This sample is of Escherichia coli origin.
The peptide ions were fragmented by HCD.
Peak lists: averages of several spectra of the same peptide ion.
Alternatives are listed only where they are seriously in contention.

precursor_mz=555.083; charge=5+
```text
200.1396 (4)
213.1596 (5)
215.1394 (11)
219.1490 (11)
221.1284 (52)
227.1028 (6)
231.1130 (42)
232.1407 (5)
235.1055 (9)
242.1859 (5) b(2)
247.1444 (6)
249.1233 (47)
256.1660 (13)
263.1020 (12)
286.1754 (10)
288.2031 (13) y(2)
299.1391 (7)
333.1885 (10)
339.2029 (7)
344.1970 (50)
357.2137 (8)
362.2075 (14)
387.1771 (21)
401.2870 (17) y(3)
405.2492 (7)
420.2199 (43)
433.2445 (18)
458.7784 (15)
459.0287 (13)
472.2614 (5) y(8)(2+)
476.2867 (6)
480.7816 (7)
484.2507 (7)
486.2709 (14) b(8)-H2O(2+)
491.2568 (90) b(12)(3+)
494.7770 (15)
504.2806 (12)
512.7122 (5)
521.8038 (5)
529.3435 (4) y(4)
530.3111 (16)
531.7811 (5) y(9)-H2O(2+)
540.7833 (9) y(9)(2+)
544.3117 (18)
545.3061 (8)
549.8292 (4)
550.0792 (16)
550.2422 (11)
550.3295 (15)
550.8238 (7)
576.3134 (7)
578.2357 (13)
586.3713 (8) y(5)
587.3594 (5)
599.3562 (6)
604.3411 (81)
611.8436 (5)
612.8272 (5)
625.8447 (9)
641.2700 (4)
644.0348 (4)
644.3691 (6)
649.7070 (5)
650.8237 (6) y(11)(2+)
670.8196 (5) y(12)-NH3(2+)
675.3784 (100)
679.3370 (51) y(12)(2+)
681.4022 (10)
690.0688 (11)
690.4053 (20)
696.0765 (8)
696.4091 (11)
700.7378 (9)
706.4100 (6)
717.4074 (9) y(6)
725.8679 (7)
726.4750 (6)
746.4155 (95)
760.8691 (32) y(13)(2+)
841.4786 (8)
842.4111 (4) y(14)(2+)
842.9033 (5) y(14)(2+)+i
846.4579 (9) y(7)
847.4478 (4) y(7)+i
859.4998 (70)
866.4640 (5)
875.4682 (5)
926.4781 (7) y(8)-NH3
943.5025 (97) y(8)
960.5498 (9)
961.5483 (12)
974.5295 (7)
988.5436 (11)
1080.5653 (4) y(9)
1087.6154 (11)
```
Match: LKKEN[+0.9840]IDFVYYGGYHPEMGQILR (confidence 0.99)
Chemical formula: C128H191N31O36S; Source protein: Leu/Ile/Val-binding protein (livJ, P0AD96); Organism: Escherichia coli; Stretches of unproven order: L1-K2, K3-V9, G13-Y14, L22-R23